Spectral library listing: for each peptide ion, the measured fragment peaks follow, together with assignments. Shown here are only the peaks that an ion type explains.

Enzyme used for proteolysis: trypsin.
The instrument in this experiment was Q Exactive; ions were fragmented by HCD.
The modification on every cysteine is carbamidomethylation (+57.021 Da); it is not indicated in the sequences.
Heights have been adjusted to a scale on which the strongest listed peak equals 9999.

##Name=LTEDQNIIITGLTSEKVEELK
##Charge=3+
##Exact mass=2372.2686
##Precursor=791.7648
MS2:
m/z 171.113 intensidad 1473 <internal GL> | m/z 187.144 intensidad 7836 <a2+> | m/z 197.128 intensidad 4577 <b2-H2O+> | m/z 199.181 intensidad 2401 <internal II-CO>
m/z 203.103 intensidad 1444 <internal TE-CO> | m/z 215.139 intensidad 6425 <b2+> | m/z 227.175 intensidad 1855 <internal II> | m/z 231.097 intensidad 1582 <internal TE>
m/z 244.093 intensidad 1416 <internal DQ> | m/z 260.197 intensidad 3313 <y2+> | m/z 326.171 intensidad 3183 <b3-H2O+> | m/z 341.218 intensidad 1681 <internal NII>
m/z 346.124 intensidad 1415 <internal TED> | m/z 459.207 intensidad 1411 <b4+> | m/z 471.219 intensidad 2121 <internal DQNI> | m/z 486.256 intensidad 1476 <internal EKVE>
m/z 487.178 intensidad 1431 <internal EDQN> | m/z 616.841 intensidad 1476 <y11++> | m/z 617.351 intensidad 1754 <y5+> | m/z 667.364 intensidad 4799 <y12++>
m/z 683.300 intensidad 1323 <b6-H2O+> | m/z 684.282 intensidad 1561 <b6-NH3+> | m/z 701.307 intensidad 2090 <b6+> | m/z 723.906 intensidad 5912 <y13++>
m/z 745.445 intensidad 1747 <y6+> | m/z 780.448 intensidad 9999 <y14++> | m/z 796.384 intensidad 1219 <b7-H2O+> | m/z 797.371 intensidad 1444 <b7-NH3+>
m/z 814.394 intensidad 1994 <b7+> | m/z 836.990 intensidad 3335 <y15++> | m/z 894.012 intensidad 4040 <y16++> | m/z 927.477 intensidad 1485 <b8+>
m/z 949.529 intensidad 1771 <y17-NH3++> | m/z 958.040 intensidad 2536 <y17++> | m/z 961.520 intensidad 2676 <y8+> | m/z 1015.555 intensidad 5493 <y18++>
m/z 1062.568 intensidad 3928 <y9+> | m/z 1071.070 intensidad 1332 <y19-H2O++> | m/z 1071.571 intensidad 2080 <y19-NH3++> | m/z 1080.076 intensidad 7436 <y19++>
m/z 1130.601 intensidad 3530 <y20++> | m/z 1175.651 intensidad 1974 <y10+> | m/z 1232.673 intensidad 4899 <y11+> | m/z 1333.719 intensidad 7856 <y12+>
m/z 1446.805 intensidad 5649 <y13+> | m/z 1559.889 intensidad 4392 <y14+>
END
P(correct): 0.99

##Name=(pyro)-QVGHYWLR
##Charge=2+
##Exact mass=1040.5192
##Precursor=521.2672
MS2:
m/z 84.045 intensidad 976 <a1+> | m/z 86.097 intensidad 9999 <imm. L/I> | m/z 101.071 intensidad 747 <imm. Q> | m/z 110.072 intensidad 1434 <imm. H>
m/z 112.087 intensidad 424 <imm. R-NH3> | m/z 136.076 intensidad 1426 <imm. Y> | m/z 158.092 intensidad 592 <y1-NH3+> | m/z 175.119 intensidad 3008 <y1+>
m/z 183.113 intensidad 671 <a2+> | m/z 194.081 intensidad 2494 <b2-NH3+> | m/z 288.202 intensidad 1020 <y2+> | m/z 377.193 intensidad 1904 <a4+>
m/z 387.705 intensidad 779 <y5++> | m/z 405.187 intensidad 1496 <b4+> | m/z 416.213 intensidad 654 <y6++> | m/z 474.282 intensidad 1633 <y3+>
m/z 512.266 intensidad 503 <parent-H2O++> | m/z 540.256 intensidad 552 <a5+> | m/z 568.247 intensidad 596 <b5+> | m/z 637.345 intensidad 2391 <y4+>
END
P(correct): 0.99